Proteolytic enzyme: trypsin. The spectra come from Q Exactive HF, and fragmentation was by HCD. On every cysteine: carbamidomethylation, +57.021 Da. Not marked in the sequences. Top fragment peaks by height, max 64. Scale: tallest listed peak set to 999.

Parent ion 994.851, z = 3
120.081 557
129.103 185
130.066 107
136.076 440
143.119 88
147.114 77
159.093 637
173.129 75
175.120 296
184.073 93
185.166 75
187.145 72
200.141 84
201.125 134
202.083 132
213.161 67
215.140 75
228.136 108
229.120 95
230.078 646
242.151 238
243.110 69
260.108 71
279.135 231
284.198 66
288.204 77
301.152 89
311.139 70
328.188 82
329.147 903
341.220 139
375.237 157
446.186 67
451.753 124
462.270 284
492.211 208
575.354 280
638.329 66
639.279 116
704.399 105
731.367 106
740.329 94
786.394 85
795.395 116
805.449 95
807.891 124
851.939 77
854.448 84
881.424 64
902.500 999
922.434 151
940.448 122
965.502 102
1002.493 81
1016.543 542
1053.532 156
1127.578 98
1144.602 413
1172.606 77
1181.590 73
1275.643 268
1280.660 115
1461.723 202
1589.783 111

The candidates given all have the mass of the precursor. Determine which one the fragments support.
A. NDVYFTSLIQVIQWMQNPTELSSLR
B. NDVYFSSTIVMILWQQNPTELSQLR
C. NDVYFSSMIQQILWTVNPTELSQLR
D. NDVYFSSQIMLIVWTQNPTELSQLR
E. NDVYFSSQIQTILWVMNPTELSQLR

Option A.

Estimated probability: 99%
Interpreted peaks: imm F 120.081 | imm Y 136.076 | imm W 159.093 | int(SL-CO) 173.129 | y1 175.120 | int(VI-CO) 185.166 | int(QV-CO) 200.141 | int(SL) 201.125 | a2 202.083 | int(VI) 213.161 | int(QV) 228.136 | b2 230.078 | int(IQ) 242.151 | int(QN) 243.110 | int(MQ) 260.108 | y2 288.204 | a3 301.152 | b3-H2O 311.139 | b3 329.147 | int(IQV) 341.220 | y3 375.237 | int(QWM) 446.186 | y8^2 451.753 | y4 462.270 | b4 492.211 | y5 575.354 | y11^2 638.329 | b5 639.279 | y6 704.399 | y12^2 731.367 | b6 740.329 | y13-H2O^2 786.394 | y13^2 795.395 | y7 805.449 | y14^2 851.939 | y8 902.500 | b8-H2O 922.434 | b8 940.448 | y16^2 965.502 | y9 1016.543 | b9 1053.532 | y10-NH3 1127.578 | y10 1144.602 | b10 1181.590 | y11 1275.643 | b11 1280.660 | y12 1461.723 | y13 1589.783